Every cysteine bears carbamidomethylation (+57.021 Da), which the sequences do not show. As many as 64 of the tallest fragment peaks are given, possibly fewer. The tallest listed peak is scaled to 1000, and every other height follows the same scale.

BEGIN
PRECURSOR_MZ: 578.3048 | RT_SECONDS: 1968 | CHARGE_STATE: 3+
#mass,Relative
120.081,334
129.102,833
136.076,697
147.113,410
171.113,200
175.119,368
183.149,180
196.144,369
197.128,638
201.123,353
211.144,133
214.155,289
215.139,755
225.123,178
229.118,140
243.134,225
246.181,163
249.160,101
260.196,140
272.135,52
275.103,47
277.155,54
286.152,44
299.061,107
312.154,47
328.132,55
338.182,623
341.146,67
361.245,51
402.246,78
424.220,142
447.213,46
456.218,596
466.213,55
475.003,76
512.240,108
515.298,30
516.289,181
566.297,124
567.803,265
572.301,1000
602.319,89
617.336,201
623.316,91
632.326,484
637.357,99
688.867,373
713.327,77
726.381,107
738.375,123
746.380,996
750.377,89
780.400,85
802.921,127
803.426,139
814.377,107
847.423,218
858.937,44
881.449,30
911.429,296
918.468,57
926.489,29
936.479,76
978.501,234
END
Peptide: QLDIERPTYTNLNR - almost certain
Mods: none; Formula: C74H121N23O25; Calculated mass: 1731.8904 Da; Precursor mass error: +1.3 ppm; Bonds covered: 12 of 13; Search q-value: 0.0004; Measured neutral mass: 1731.893 Da
What each peak is: 136.076 = Imm-Y, 175.119 = y(1), 201.123 = internal LD-CO, 214.155 = a(2), 215.139 = internal IE-CO, 225.123 = b(2)-NH3, 229.118 = internal LD, 243.134 = internal IE, 272.135 = y(2)-NH3, 286.152 = internal ER, 402.246 = y(3), 516.289 = y(4), 567.803 = y(9)++, 572.301 = p-H2O+++, 617.336 = y(5), 623.316 = y(10)-H2O++, 632.326 = y(10)++, 688.867 = y(11)++, 738.375 = b(6)-NH3, 746.380 = y(12)++, 780.400 = y(6), 802.921 = y(13)++, 803.426 = y(13)++ M+1, 881.449 = y(7), 936.479 = b(8)-NH3, 978.501 = y(8)

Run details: The protease here was trypsin. The peptides were measured on Q Exactive HF.